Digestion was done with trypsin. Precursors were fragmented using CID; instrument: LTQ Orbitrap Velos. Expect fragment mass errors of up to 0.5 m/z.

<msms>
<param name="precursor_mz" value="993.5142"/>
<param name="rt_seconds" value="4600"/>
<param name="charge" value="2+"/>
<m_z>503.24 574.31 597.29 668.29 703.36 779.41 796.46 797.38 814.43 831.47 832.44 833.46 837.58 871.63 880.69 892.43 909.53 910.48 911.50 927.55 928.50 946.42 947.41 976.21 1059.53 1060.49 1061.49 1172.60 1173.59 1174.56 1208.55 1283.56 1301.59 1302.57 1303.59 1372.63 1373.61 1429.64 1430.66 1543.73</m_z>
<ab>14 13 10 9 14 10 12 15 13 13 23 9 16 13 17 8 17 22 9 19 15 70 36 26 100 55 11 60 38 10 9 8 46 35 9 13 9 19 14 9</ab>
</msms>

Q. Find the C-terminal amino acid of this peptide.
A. K, lysine.

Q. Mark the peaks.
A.
503.24 y4
574.31 y5
597.29 b6-17
668.29 b7-17
703.36 y6
796.46 b8-18
797.38 b8-17
814.43 b8 or y7-18
832.44 y7
833.46 y7 13C
880.69 y16^2
909.53 b9-18
910.48 b9-17
911.50 b9-17 13C
927.55 b9
946.42 y8
947.41 y8 13C
1059.53 y9
1060.49 y9 13C
1172.60 y10
1173.59 y10 13C
1283.56 b12
1301.59 y11
1302.57 y11 13C
1372.63 y12
1373.61 y12 13C
1429.64 y13
1430.66 y13 13C
1543.73 y14

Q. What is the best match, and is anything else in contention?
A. LLTDNGAEILNEEAWGLK
Confidence: 99%
Other candidates: n/a

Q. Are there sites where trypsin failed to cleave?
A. Count: 0.

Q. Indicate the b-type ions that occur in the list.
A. b9 and b12.

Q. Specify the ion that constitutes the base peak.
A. The ion observed at m/z 1059.53 is y9. It represents the last 9 residues (LNEEAWGLK), charge 1+.

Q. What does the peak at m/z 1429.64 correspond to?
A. You are looking at y13 at m/z 1429.64, which corresponds to the last 13 residues (GAEILNEEAWGLK), charge 1+.